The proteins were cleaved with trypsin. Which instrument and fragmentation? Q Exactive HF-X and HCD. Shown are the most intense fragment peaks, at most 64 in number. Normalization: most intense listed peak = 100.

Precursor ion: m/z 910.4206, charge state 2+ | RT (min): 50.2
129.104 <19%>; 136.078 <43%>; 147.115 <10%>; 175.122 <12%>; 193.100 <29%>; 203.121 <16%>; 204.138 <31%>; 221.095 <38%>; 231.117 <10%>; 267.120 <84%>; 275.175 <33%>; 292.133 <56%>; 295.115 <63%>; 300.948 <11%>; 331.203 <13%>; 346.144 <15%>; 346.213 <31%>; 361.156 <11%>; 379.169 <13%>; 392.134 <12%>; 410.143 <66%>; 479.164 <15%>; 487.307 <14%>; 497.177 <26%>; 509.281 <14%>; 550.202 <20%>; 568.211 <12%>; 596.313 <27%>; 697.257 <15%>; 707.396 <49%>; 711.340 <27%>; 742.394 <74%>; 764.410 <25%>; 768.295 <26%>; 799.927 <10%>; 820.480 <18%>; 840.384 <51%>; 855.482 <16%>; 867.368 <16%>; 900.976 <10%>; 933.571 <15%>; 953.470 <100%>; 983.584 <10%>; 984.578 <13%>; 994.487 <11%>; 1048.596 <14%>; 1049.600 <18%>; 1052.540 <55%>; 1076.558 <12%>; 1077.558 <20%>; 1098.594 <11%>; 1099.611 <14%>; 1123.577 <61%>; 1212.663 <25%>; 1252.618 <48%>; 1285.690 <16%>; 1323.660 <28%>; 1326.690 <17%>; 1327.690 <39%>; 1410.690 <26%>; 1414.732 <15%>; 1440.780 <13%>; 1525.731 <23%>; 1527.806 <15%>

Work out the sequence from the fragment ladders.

Precursor m/z = 910.4206, charge = 2+, neutral mass = 1818.827 Da.

For the y series, read from the C-terminus and start from water plus a proton (19.018):
y1 147.115: +128.097 = K
y2 204.138: +57.023 = G
y3 275.175: +71.037 = A
y4 346.213: +71.038 = A
y5 509.281: +163.068 = Y
y6 596.313: +87.032 = S
y7 711.340: +115.027 = D
y8 840.384: +129.044 = E
y9 953.470: +113.086 = L/I
y10 1052.540: +99.070 = V
y11 1123.577: +71.037 = A
y12 1252.618: +129.041 = E
y13 1323.660: +71.042 = A
y14 1410.690: +87.030 = S
y15 1525.731: +115.041 = D
Subtracting the last y ion from MH+: 294.10 = a gap (could be F + M(+15.99), or M + Y, in either order)

For the b series, read from the N-terminus and start from a proton (1.007):
b2 295.115: +294.108 = a gap (could be F + M(+15.99), or M + Y, in either order)
b3 410.143: +115.028 = D
b4 497.177: +87.034 = S
b5 568.211: +71.034 = A
b6 697.257: +129.046 = E
b7 768.295: +71.038 = A
b8 867.368: +99.073 = V

Sequence with mass gaps: [294.108]DSAEAVLEDSYAAGK. L stands for leucine or isoleucine, which have the same mass.

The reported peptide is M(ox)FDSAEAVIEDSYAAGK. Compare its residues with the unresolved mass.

Gap 294.108 -> M(ox)F (294.104)
The whole peptide comes to 1818.798 Da, against 1818.827 measured.

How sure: confident
Marked peaks:
129.104  y1-H2O
136.078  imm(Y)
147.115  y1
204.138  y2
231.117  b2-CH4SO
267.120  a2
275.175  y3
295.115  b2
346.144  b3-CH4SO
346.213  y4
392.134  b3-H2O
410.143  b3
479.164  b4-H2O
497.177  b4
509.281  y5
550.202  b5-H2O
568.211  b5
596.313  y6
697.257  b6
711.340  y7
768.295  b7
840.384  y8
867.368  b8
953.470  y9
1052.540  y10
1123.577  y11
1252.618  y12
1323.660  y13
1410.690  y14
1525.731  y15
Further peaks fit a co-eluting peptide: GYASLDYDLIGYRPSK/2 at m/z 909.47, with b2 221.095, b3 292.133, y3 331.203, b4 379.169, y4 487.307, y6 707.396, y7 820.480, y9 1048.596, y11 1326.690